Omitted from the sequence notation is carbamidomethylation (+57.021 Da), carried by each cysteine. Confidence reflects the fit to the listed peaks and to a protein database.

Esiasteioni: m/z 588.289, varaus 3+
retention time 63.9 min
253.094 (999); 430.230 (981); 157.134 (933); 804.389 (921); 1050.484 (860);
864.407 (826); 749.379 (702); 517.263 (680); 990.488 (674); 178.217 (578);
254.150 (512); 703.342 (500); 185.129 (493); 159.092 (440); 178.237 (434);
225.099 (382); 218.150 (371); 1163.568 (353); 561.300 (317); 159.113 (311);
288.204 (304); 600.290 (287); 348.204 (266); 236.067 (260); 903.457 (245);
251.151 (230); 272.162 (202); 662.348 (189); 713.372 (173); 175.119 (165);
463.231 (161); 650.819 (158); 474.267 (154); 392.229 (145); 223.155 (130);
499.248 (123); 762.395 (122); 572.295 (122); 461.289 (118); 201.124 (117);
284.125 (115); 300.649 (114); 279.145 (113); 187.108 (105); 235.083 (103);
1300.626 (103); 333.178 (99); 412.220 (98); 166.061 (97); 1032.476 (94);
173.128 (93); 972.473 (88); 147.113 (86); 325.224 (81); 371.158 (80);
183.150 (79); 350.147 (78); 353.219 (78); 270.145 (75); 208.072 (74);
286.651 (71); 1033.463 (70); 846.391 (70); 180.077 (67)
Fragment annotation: 175.12 is y1; 288.20 is y2; 474.27 is y4; 561.30 is y5; 662.35 is y6; 749.38 is y7; 864.41 is y8; 1050.48 is y9; 1163.57 is y10; 1300.63 is y11; 650.82 is y11²⁺; 253.09 is b2; 350.15 is b3; 463.23 is b4; 600.29 is b5; 300.65 is b5²⁺; 713.37 is b6; 846.39 is y8-H2O; 1032.48 is y9-H2O; 1033.46 is y9-NH3; 235.08 is b2-H2O; 225.10 is a2; 572.30 is a5; 348.20 is internal HPL; 461.29 is internal PLHL; 762.40 is internal PLHLWD; 159.09 is Imm-W
Rank 1: DHPLHLWDSTSGELR [0.50] / DHPIHLWDSTSGELR [0.50]
Mass alone cannot separate the I and L versions.
Apparently also in the isolation window: ALSVTWSPDAK, charge 2, m/z 587.81; its peaks: 147.11 is y1; 185.13 is b2; 218.15 is y2; 272.16 is b3; 333.18 is y3; 430.23 is y4; 517.26 is y5; 703.34 is y6; 804.39 is y7; 903.46 is y8; 990.49 is y9

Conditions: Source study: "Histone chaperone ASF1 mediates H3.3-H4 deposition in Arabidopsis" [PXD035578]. Species of origin: Arabidopsis thaliana. Conditions of this sample: strain: Col-0; method: IP-MS, 140 min gradient, Orbitrap. Cleavage enzyme: trypsin. Fragmentation = HCD.